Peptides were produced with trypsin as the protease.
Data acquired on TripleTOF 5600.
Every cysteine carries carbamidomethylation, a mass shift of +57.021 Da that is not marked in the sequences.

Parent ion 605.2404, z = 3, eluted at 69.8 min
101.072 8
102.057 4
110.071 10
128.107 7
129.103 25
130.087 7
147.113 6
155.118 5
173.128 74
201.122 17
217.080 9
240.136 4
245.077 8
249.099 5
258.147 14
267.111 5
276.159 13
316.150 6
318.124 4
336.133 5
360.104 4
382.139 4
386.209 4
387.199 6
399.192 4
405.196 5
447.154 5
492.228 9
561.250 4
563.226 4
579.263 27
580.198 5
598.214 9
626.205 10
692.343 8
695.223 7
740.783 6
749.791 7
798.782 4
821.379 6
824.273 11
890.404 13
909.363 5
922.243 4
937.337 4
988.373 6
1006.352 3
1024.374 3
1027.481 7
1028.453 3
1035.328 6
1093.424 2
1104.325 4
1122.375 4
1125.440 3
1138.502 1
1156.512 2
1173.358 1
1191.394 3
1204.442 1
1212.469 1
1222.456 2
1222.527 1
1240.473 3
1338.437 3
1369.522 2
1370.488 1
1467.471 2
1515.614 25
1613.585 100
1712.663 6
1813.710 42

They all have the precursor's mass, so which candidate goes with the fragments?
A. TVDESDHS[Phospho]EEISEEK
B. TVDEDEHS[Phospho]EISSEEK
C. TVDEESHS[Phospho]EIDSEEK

Select B (TVDEDEHS[Phospho]EISSEEK).

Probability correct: 99%
Peak annotations: immonium H at 110.071 | y1-H2O at 129.103 | y1-NH3 at 130.087 | y1 at 147.113 | a2 at 173.128 | b2 at 201.122 | SE internal at 217.080 | DE internal at 245.077 | EH-H2O internal at 249.099 | y2-H2O at 258.147 | EH internal at 267.111 | y2 at 276.159 | b3 at 316.150 | DED internal at 360.104 | y3 at 405.196 | y4 at 492.228 | y5-H2O at 561.250 | y9^2 at 563.226 | y5 at 579.263 | y6 at 692.343 | y12-H2O^2 at 740.783 | y12^2 at 749.791 | y13-NH3^2 at 798.782 | y7 at 821.379 | y8-H3PO4 at 890.404 | y8 at 988.373 | b9-H3PO4 at 1024.374 | y9-H3PO4 at 1027.481 | b9 at 1122.375 | y9 at 1125.440 | y10-H3PO4 at 1156.512 | y11 at 1369.522 | y13-H3PO4 at 1515.614 | y13 at 1613.585 | y14 at 1712.663 | p at 1813.710